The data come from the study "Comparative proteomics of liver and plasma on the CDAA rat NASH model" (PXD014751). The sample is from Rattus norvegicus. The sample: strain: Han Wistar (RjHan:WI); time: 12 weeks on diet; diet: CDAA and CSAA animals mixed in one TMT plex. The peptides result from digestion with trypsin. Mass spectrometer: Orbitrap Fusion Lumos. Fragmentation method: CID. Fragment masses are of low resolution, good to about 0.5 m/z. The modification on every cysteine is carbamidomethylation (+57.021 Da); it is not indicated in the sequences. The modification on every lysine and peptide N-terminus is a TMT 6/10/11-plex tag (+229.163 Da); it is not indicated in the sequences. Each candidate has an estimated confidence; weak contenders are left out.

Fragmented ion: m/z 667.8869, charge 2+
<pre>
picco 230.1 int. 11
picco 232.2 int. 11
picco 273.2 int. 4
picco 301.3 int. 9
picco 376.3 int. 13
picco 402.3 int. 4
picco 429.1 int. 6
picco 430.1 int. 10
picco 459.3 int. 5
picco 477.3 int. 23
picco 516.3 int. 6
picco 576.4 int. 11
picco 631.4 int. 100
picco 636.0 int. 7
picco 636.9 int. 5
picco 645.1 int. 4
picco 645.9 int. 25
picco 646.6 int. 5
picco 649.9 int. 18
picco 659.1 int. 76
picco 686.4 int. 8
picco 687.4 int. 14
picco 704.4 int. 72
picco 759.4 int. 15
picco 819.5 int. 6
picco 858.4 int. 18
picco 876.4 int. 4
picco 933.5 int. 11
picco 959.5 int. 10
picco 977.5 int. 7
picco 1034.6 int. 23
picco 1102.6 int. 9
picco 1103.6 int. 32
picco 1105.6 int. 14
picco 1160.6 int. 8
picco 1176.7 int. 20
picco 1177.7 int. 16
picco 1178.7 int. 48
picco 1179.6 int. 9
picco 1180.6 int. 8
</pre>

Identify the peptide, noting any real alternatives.
ATNDQVTK, firm, 99%

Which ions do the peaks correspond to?
y1 = 376.3; y2 = 477.3; y3 = 576.4; y4 = 704.4; y5 = 819.5; y6 = 933.5; y7 = 1034.6; b1 = 301.3; b2 = 402.3; b3 = 516.3; b4 = 631.4; b5 = 759.4; b6 = 858.4; b7 = 959.5; y2-H2O = 459.3; y4-H2O = 686.4; y4-NH3 = 687.4; a1 = 273.2; precursor-H2O++ = 659.1

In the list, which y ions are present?
y1, y2, y3, y4, y5, y6 and y7.

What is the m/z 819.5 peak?
The m/z 819.5 peak is y5, meaning the last 5 residues (DQVTK), charge 1+.

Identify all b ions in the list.
b1, b2, b3, b4, b5, b6 and b7.